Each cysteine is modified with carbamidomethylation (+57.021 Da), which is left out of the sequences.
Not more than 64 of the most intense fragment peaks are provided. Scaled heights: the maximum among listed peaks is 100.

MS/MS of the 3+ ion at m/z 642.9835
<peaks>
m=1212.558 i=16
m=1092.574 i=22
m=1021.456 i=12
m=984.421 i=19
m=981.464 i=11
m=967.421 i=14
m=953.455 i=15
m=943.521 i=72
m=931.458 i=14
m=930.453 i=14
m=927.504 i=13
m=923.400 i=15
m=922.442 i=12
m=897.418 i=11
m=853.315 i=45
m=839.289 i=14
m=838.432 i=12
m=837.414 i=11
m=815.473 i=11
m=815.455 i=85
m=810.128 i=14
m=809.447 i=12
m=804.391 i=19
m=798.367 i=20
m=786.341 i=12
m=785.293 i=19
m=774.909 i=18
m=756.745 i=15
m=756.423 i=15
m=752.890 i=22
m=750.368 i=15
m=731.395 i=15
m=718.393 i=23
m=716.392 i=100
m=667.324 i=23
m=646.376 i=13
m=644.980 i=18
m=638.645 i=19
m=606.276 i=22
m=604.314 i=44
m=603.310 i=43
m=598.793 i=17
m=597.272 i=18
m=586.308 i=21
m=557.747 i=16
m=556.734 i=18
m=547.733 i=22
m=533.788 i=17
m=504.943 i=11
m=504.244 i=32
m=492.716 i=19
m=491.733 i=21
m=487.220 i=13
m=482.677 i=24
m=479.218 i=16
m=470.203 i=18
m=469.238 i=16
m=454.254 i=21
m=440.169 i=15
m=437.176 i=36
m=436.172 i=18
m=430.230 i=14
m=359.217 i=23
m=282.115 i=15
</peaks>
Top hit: MGHNSEQSIQVIVEAER
Estimated confidence: high
Formula: C79H131N25O29S | Calculated monoisotopic mass: 1925.9265 Da | Error: +1.1 ppm | Residues the ladder does not order: M1-N4, S5-S8, E14-R17
Assigned peaks: 504.244 -> y4 | 603.310 -> y5 | 716.392 -> y6 | 815.455 -> y7 | 943.521 -> y8 | 440.169 -> b4 | 436.172 -> b8²⁺ | 984.421 -> b9 | 492.716 -> b9²⁺ | 556.734 -> b10²⁺ | 606.276 -> b11²⁺ | 487.220 -> y4-NH3 | 853.315 -> b8-H2O | 547.733 -> b10-H2O²⁺ | 597.272 -> b11-H2O²⁺

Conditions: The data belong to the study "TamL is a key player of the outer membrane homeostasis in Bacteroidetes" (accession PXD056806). Species: Flavobacterium johnsoniae. Sample conditions: medium: CYE medium. The peptides come from proteins digested with trypsin. The experiment used timsTOF Pro as its mass spectrometer.